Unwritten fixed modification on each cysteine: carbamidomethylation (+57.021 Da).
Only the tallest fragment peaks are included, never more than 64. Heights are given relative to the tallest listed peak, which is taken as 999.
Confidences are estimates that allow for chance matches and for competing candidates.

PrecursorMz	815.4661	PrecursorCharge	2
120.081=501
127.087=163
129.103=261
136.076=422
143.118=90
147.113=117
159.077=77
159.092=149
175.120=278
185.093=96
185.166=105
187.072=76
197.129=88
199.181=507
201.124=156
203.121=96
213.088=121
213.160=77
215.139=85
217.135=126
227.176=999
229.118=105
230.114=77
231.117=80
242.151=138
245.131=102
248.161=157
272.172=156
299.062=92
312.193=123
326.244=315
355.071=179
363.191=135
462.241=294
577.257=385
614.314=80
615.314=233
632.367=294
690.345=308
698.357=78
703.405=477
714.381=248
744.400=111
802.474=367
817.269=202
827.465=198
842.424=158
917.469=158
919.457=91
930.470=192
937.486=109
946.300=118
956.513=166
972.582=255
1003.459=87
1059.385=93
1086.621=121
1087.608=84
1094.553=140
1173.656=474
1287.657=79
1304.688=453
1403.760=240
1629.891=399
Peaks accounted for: 147.113 -> y1, 248.161 -> y2, 363.191 -> y3, 632.367 -> y6, 703.405 -> y7, 802.474 -> y8, 972.582 -> y10, 1086.621 -> y11, 1173.656 -> y12, 1304.688 -> y13, 1403.760 -> y14, 227.176 -> b2, 326.244 -> b3, 129.103 -> y1-H2O, 1287.657 -> y13-NH3, 698.357 -> b7-NH3, 199.181 -> a2, 242.151 -> internal AGI
Candidate: ILVMSNGLVAGIVDTK
Confidence: near certain, 99%
Calculated mass: 1628.9171 Da | Cleavages seen: 11 of 15 | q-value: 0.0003 | Neutral mass: 1628.918 Da

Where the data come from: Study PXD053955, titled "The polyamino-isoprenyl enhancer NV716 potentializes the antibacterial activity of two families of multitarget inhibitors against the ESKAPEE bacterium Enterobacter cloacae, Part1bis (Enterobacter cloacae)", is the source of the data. The sample was obtained from Enterobacter cloacae. Sample details: strain: ATCC 23355; material: cell lysate; extract: streptavidin enrichment of click-labelled proteins. Proteins were subjected to digestion with trypsin. Acquired on Q Exactive Plus. These are deconvoluted peaks, so an ion of higher charge, the precursor included, can appear at its 1+ m/z.